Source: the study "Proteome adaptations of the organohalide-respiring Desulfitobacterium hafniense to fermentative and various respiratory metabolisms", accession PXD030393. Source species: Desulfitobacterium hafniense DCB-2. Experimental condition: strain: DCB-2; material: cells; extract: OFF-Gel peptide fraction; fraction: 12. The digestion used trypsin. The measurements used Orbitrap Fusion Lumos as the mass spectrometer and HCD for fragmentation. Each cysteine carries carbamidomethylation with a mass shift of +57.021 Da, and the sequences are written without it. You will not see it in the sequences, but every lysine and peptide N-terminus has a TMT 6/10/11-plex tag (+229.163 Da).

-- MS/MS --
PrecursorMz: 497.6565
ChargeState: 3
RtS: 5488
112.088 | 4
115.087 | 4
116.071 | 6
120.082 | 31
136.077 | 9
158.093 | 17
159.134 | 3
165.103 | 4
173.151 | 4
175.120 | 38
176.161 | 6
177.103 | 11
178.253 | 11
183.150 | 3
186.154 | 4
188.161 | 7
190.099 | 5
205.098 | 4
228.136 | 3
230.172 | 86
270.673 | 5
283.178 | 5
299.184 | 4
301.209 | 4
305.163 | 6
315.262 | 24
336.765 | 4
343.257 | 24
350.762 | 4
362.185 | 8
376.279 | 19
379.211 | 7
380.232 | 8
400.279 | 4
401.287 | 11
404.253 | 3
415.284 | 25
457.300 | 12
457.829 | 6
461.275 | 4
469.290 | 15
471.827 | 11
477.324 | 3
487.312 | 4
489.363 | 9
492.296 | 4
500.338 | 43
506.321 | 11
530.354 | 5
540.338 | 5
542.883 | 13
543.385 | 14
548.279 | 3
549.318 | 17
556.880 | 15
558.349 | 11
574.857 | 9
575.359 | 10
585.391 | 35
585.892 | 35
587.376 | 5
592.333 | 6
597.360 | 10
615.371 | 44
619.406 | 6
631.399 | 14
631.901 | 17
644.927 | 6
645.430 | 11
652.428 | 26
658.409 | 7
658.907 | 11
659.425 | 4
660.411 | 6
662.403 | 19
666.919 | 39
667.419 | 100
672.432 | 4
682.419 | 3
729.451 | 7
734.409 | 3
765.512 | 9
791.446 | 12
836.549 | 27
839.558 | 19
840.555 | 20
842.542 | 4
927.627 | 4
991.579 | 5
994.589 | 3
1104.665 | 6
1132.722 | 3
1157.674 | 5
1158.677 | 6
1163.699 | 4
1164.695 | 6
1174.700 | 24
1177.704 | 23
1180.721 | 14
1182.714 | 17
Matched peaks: 175.120 -> y1 +R, 379.211 -> y3 +GF, 492.296 -> y4 +L, 549.318 -> y5 +G, 662.403 -> y6 +L, 791.446 -> y7 +E, 574.857 -> y8^2 +K, 343.257 -> b1 +L, 350.762 -> b2^2 +K, 415.284 -> b3^2 +E, 471.827 -> b4^2 +L, 500.338 -> b5^2 +G, 556.880 -> b6^2 +L, 585.391 -> b7^2 +G, 158.093 -> y1-NH3, 305.163 -> y2-NH3, 362.185 -> y3-NH3, 315.262 -> a1, 228.136 -> GLG internal, 112.088 -> R-NH3 immonium, 120.082 -> F immonium, 230.172 -> cleaved tag, 575.359 -> y8^2 M+1, 585.892 -> b7^2 M+1
Rank 1: LKELGLGFR
Confidence: very high
Mods: only the fixed ones
Formula: C64[13C]8H121N15[15N]2O16
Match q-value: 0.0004
Source protein: DNA-directed RNA polymerase subunit alpha (rpoA, B8G1Z4)